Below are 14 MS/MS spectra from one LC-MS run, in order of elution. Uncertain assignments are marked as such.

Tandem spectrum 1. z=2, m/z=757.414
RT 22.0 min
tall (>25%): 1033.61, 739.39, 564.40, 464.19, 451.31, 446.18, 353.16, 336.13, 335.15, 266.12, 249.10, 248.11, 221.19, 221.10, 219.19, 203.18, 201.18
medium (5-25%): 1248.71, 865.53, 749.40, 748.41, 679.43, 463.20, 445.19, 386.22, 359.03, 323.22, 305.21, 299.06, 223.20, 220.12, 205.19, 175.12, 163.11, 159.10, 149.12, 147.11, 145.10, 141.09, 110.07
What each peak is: 451.31 (y1), 564.40 (y2), 679.43 (y3), 865.53 (y5), 1033.61 (y7), 1248.71 (y9), 266.12 (b2), 353.16 (b3), 248.11 (b2-H2O), 249.10 (b2-NH3), 335.15 (b3-H2O), 336.13 (b3-NH3), 463.20 (b4-H2O), 464.19 (b4-NH3), 748.41 (prec-H2O++), 110.07 (H immonium)
Ranked matches:
#1 QHSQPASVDLK(+304.21) (confidence 0.99)

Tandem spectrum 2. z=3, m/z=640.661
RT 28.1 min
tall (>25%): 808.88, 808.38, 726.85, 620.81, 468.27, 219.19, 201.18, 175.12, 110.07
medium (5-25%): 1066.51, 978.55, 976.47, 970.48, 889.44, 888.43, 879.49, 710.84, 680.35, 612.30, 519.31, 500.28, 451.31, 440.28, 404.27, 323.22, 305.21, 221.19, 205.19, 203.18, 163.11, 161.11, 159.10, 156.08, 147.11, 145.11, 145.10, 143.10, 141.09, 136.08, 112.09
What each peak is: 175.12 (y1), 500.28 (y4), 970.48 (y8), 620.81 (y10++), 726.85 (y12++), 468.27 (b1), 680.35 (b3), 710.84 (b9++), 612.30 (y10-NH3++), 440.28 (a1), 110.07 (H immonium), 112.09 (R-NH3 immonium), 136.08 (Y immonium)
Ranked matches:
#1 (+304.21)-YPDNRP(+15.99)HGYPLDR (confidence 0.30)
#2 (+304.21)-YPDNRPH(+15.99)GYPLDR (confidence 0.10)
Localization is not certain.

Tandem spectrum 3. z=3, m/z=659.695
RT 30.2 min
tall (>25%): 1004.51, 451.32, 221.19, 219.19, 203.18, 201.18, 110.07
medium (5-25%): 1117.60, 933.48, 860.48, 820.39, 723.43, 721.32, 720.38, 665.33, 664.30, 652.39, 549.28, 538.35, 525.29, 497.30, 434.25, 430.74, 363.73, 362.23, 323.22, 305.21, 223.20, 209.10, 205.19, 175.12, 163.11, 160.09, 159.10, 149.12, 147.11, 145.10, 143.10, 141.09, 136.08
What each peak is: 451.32 (y1), 538.35 (y2), 652.39 (y3), 723.43 (y4), 860.48 (y5), 430.74 (y5++), 434.25 (b1), 549.28 (b2), 664.30 (b3), 721.32 (b4), 820.39 (b5), 933.48 (b6), 1004.51 (b7), 1117.60 (b8), 720.38 (b11++), 209.10 (HA internal), 110.07 (H immonium), 305.21 (tag ion)
Ranked matches:
#1 (+304.21)-EDDGVLAIHANSK(+304.21) (confidence 0.99)

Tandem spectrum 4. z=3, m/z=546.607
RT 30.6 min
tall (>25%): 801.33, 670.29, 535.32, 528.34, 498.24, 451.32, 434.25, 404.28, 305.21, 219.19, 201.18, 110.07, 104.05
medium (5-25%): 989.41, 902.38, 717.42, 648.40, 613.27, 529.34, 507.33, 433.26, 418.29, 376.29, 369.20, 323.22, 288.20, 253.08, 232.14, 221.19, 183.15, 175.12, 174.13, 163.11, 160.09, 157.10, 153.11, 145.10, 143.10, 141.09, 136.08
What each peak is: 175.12 (y1), 232.14 (y2), 369.20 (y3), 498.24 (y4), 613.27 (y5), 670.29 (y6), 801.33 (y7), 902.38 (y8), 989.41 (y9), 404.28 (b1), 535.32 (b2), 648.40 (b3), 717.42 (b4-H2O), 376.29 (a1), 507.33 (a2), 104.05 (M immonium), 110.07 (H immonium), 305.21 (tag ion)
Ranked matches:
#1 (+304.21)-VMISTMGDEHGR at M+1 (confidence 0.99)

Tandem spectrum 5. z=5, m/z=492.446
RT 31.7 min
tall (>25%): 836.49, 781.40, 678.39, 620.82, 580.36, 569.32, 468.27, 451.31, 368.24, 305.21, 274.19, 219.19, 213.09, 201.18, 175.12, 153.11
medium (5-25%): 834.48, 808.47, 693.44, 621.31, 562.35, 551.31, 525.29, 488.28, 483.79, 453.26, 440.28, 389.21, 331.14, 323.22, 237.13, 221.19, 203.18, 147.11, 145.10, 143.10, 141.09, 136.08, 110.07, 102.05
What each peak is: 175.12 (y1), 274.19 (y2), 389.21 (y3), 488.28 (y4), 237.13 (b2), 331.14 (b6++), 620.82 (b8++), 102.05 (E immonium), 110.07 (H immonium)
Ranked matches:
#1 HVHDGDFK(+304.21)PDFENQVDVR (confidence 0.90)

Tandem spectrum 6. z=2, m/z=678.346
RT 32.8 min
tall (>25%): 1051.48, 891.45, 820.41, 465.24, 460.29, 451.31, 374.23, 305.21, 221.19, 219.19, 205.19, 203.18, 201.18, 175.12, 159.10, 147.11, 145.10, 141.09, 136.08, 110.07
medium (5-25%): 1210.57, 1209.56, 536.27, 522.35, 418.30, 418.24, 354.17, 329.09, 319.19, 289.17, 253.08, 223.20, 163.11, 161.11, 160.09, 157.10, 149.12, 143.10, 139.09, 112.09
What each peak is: 175.12 (y1), 820.41 (y7), 891.45 (y8), 465.24 (b1), 536.27 (b2), 112.09 (R-NH3 immonium)
Ranked matches:
#1 (+304.21)-C(+57.02)APGFVMNR (confidence 0.45)

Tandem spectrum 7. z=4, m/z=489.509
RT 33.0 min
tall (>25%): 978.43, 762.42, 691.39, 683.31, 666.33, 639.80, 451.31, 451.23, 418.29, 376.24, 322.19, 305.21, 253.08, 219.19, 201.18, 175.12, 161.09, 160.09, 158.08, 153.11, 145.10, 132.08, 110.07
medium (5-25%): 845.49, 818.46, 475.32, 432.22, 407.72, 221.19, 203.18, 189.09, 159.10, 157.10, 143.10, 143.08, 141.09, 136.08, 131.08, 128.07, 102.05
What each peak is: none made
Ranked matches: no peptide assigned

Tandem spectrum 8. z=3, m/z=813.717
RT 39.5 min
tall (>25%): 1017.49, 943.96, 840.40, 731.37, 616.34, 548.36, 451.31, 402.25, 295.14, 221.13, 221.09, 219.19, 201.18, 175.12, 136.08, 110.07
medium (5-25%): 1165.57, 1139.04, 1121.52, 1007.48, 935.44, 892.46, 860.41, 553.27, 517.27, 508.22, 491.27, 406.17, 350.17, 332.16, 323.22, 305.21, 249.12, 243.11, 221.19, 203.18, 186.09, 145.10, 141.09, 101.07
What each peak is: 175.12 (y1), 402.25 (y4), 517.27 (y5), 616.34 (y6), 731.37 (y7), 860.41 (y8), 1007.48 (y9), 1121.52 (y10), 943.96 (y17++), 1017.49 (y18++), 221.09 (b2), 406.17 (b4), 935.44 (y17-NH3++), 186.09 (GQ internal), 243.11 (GGQ internal), 332.16 (FPS internal), 553.27 (PSRPD internal), 101.07 (Q immonium), 136.08 (Y immonium)
Ranked matches:
#1 YGGQFPSRPDNVNFEDVDGVAR (confidence 0.99)

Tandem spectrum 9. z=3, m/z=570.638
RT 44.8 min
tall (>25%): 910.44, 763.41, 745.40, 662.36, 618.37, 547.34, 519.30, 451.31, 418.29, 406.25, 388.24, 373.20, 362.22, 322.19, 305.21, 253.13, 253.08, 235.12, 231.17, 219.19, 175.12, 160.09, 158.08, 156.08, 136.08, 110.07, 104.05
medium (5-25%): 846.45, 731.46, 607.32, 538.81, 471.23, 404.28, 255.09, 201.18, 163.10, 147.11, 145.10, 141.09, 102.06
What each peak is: 175.12 (y1), 322.19 (y2), 607.32 (y5), 404.28 (b1), 519.30 (b2), 618.37 (b3), 731.46 (b4), 102.06 (E immonium)
Ranked matches:
#1 (+304.21)-VDVLEN(+0.98)QAVDFR (confidence 0.45)
#2 (+304.21)-VDVLENQ(+0.98)AVDFR (confidence 0.35)
#3 (+304.21)-VDVLENQAVDFR at M+1 (confidence 0.05)
Deamidation and a 13C precursor both add about 1 Da.

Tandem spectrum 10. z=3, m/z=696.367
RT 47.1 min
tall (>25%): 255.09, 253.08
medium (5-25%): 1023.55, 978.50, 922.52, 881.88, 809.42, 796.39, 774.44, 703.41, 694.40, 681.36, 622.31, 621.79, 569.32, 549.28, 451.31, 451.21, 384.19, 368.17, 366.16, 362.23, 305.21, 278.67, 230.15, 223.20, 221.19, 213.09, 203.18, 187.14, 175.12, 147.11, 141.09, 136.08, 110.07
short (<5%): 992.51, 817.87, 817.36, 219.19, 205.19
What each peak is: 384.19 (y3), 681.36 (y6), 992.51 (y9), 796.39 (b5), 978.50 (b16++), 110.07 (H immonium)
Ranked matches:
#1 (+304.21)-STESSVTVPDVPSIHDL (confidence 0.50)

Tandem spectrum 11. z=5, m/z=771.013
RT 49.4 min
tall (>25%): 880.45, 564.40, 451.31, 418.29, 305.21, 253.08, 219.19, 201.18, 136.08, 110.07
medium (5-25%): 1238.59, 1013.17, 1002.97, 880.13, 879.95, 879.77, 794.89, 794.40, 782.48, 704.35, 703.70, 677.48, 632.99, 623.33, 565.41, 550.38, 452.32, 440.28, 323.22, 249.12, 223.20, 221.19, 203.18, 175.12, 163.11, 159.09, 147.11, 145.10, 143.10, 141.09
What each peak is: 451.31 (y1), 564.40 (y2), 677.48 (y3), 879.95 (b11++), 703.70 (b14+++), 110.07 (H immonium), 136.08 (Y immonium)
Ranked matches:
#1 (+304.21)-FEPIRDYLQEYHVNLGQNDITADHIIK(+304.21) at M+1 (confidence 0.45)

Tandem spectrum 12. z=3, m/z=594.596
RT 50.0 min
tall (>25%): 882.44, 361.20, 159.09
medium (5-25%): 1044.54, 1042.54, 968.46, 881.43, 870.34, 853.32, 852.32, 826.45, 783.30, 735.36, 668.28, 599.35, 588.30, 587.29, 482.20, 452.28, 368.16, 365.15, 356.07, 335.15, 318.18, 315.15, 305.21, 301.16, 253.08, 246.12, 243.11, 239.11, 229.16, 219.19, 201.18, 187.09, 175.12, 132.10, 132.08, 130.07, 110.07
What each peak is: 175.12 (y1), 335.15 (y2), 826.45 (b4), 305.21 (tag ion)
Ranked matches:
#1 (+304.21)-LC(+57.02)TFFDEN(+0.98)DC(+57.02)R (confidence 0.30)

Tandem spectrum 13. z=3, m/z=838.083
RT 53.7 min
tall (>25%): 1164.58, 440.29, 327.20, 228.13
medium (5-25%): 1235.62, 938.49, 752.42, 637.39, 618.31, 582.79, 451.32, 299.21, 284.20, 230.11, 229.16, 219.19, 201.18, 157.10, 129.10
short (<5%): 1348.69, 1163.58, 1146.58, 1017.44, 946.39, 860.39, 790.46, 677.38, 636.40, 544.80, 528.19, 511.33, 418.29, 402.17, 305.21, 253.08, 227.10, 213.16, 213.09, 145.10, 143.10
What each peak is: 230.11 (y2), 677.38 (b4), 790.46 (b5), 213.09 (y2-NH3), 305.21 (tag ion)
Ranked matches:
#1 (+304.21)-TEAALGGADSGLTEFESATGIPN (confidence 0.60)

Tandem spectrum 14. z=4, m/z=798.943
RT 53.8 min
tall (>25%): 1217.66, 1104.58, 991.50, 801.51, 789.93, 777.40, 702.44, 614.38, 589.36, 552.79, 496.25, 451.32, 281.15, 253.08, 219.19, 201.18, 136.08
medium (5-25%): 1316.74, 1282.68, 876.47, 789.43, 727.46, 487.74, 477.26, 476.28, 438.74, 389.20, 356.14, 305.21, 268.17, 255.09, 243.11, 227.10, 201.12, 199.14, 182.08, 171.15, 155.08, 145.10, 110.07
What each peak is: 451.32 (y1), 614.38 (y2), 727.46 (y3), 1282.68 (y8), 476.28 (b2), 589.36 (b3), 702.44 (b4), 801.51 (b5), 268.17 (PGI internal), 356.14 (PEE internal), 136.08 (Y immonium)
Ranked matches:
#1 (+304.21)-GNILVPGIMNEVAPVTPEEEALYK(+304.21) at M+1 (confidence 0.80)
#2 (+304.21)-GNILVPGIMN(+0.98)EVAPVTPEEEALYK(+304.21) (confidence 0.05)
Deamidation and a 13C precursor both add about 1 Da.

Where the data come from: The sample is from Penaeus vannamei. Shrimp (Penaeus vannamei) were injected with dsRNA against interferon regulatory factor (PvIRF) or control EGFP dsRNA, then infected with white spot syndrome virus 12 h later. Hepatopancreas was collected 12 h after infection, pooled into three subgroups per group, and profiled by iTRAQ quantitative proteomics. Recorded for this sample: material: hepatopancreas; treatment: white spot syndrome virus infection; time: 12 h post infection. Digest: trypsin. Spectra from Q Exactive HF.